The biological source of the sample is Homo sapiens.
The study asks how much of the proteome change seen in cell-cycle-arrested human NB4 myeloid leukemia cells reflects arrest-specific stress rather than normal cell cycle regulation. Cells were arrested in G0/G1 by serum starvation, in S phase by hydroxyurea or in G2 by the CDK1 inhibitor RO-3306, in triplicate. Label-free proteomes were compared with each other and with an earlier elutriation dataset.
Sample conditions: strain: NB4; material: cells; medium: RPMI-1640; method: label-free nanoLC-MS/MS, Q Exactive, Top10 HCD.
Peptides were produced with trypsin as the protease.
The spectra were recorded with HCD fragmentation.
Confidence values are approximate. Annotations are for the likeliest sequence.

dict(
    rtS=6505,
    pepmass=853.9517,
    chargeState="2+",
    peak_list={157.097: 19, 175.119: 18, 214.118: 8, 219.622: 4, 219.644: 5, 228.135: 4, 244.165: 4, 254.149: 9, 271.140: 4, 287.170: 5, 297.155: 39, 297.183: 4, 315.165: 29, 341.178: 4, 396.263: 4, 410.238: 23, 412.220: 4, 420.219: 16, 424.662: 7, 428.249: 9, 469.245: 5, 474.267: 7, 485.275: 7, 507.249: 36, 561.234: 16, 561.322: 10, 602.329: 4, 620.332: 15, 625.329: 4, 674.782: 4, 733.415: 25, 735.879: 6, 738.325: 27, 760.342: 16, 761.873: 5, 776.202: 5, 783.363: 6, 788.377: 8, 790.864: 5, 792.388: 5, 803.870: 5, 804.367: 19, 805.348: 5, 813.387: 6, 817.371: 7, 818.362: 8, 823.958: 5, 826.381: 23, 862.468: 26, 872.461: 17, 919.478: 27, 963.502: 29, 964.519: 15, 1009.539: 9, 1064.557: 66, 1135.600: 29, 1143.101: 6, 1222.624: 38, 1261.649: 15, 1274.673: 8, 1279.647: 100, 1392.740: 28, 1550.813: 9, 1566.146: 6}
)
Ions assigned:
ion	m/z
y(1) +R	175.12
y(4) +GST	420.22
y(5) +S	507.25
y(6) +L	620.33
y(7) +L	733.42
y(8) +E	862.47
y(9) +T	963.50
y(10) +T	1064.56
y(11) +A	1135.60
y(12) +S	1222.62
y(13) +G	1279.65
y(14) +L	1392.74
y(16) +GT	1550.81
b(1) +[+43.0058]-I	157.10
b(2) +G	214.12
b(3) +T	315.17
b(4) +L	428.25
b(5) +G	485.28
y(6)-H2O	602.33
y(13)-H2O	1261.65
b(3)-H2O	297.16
b(4)-H2O	410.24
b(7)-H2O	625.33
a(3)	287.17
Call: [+43.0058]-IGTLGSATTELLSGSTR [secure, 99%]
Modified residues: carbamylation on the N-terminus; Molecular formula: C70H123N21O28; Monoisotopic mass: 1705.8846 Da; Matched intensity: 64%; Bonds covered: 14 of 16; Source protein: Zinc finger protein 106 (ZNF106, Q9H2Y7); Taxon: Homo sapiens; Order taken from the database: G14-T16